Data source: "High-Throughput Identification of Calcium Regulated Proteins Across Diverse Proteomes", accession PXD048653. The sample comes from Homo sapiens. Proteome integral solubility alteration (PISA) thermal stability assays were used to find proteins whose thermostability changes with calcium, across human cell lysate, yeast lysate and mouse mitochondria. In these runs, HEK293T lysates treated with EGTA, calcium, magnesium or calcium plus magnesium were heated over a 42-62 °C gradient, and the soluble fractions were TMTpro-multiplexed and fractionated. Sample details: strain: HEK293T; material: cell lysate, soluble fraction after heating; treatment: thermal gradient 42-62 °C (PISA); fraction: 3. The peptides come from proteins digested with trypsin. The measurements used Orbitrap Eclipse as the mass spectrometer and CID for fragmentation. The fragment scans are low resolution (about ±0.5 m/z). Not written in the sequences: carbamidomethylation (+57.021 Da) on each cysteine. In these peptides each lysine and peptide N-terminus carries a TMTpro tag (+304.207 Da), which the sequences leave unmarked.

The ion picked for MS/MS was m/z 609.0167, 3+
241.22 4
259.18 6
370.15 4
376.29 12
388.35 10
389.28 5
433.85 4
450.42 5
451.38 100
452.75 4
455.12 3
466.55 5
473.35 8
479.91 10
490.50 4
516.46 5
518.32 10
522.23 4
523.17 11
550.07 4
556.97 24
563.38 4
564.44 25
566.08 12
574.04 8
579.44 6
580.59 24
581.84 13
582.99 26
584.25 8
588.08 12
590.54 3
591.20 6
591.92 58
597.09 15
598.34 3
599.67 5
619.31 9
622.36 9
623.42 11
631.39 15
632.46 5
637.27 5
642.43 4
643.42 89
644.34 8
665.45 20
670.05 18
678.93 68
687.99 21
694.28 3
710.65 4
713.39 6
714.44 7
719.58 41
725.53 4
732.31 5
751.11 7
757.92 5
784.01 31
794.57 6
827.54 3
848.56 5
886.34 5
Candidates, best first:
1) APGIPSGM(+15.99)ETLK (confidence 0.99)
Mods: oxidation on M8
Elemental formula: C68[13C]14H139N15[15N]4O24S
Monoisotopic mass: 1824.0312 Da
Explained intensity: 54%
Cleavages seen: 8 of 11
Source protein: Sulfotransferase 1A1 (SULT1A1, P50225)
Species: Homo sapiens
Precursor neutral mass: 1824.028 Da
Identified fragments: 376.29 b1, 451.38 y1, 473.35 b2, 516.46 b8^2, 564.44 y2, 582.99 y8-H2O^2, 591.92 y8^2, 622.36 b10-H2O^2, 631.39 b10^2, 643.42 b4, 644.34 b4 isotope, 665.45 y3, 678.93 b11-H2O^2, 687.99 b11^2, 725.53 y11^2, 794.57 y4, 827.54 b6